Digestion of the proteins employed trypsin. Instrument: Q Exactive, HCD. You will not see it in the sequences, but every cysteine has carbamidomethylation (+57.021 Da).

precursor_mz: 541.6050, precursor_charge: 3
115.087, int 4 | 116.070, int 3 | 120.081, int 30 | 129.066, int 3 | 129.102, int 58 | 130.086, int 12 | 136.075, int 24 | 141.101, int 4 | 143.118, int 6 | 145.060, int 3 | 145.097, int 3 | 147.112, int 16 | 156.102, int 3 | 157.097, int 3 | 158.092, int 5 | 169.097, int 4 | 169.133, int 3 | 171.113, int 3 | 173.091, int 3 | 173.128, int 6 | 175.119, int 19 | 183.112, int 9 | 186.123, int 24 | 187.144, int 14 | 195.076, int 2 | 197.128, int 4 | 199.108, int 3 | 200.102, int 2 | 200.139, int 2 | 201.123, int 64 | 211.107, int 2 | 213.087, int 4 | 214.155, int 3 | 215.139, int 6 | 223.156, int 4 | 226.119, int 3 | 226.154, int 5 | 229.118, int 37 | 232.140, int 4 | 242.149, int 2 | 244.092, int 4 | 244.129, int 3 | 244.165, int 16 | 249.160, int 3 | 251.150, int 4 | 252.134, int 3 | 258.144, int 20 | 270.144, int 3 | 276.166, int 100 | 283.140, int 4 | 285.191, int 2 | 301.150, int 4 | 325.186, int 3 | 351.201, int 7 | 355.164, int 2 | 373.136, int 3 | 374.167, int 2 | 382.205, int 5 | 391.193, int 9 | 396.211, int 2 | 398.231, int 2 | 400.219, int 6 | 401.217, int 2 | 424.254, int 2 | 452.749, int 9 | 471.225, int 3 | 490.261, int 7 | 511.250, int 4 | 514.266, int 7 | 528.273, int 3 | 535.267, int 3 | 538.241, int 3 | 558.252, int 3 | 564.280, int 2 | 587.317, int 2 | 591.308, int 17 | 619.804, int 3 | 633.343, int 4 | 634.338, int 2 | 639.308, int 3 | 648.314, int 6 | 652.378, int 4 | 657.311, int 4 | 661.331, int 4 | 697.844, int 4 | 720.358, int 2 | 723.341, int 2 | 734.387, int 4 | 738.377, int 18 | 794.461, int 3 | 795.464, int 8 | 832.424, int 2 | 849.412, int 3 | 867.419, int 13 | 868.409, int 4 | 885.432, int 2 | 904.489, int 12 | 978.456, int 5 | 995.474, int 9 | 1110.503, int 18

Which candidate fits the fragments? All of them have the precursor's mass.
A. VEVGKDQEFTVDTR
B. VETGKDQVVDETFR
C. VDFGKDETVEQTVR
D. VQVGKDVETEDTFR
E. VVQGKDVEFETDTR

It's A: VEVGKDQEFTVDTR.

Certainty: 0.99
Annotated peaks: immonium F at 120.08; VG-CO internal at 129.10; VG internal at 157.10; y(1)-NH3 at 158.09; y(1) at 175.12; GK internal at 186.12; a(2) at 201.12; b(2)-H2O at 211.11; b(2) at 229.12; DQ internal at 244.09; KD internal at 244.13; y(2) at 276.17; VGK internal at 285.19; GKD internal at 301.15; DQE internal at 373.14; y(3)-NH3 at 374.17; y(3) at 391.19; VGKD internal at 400.22; y(4) at 490.26; y(5) at 591.31; y(10)++ at 619.80; y(11)-H2O++ at 639.31; y(11)++ at 648.31; y(12)++ at 697.84; y(6) at 738.38; y(7)-H2O at 849.41; y(7) at 867.42; b(8)-NH3 at 868.41; b(8) at 885.43; y(8)-NH3 at 978.46; y(8) at 995.47; y(9) at 1110.50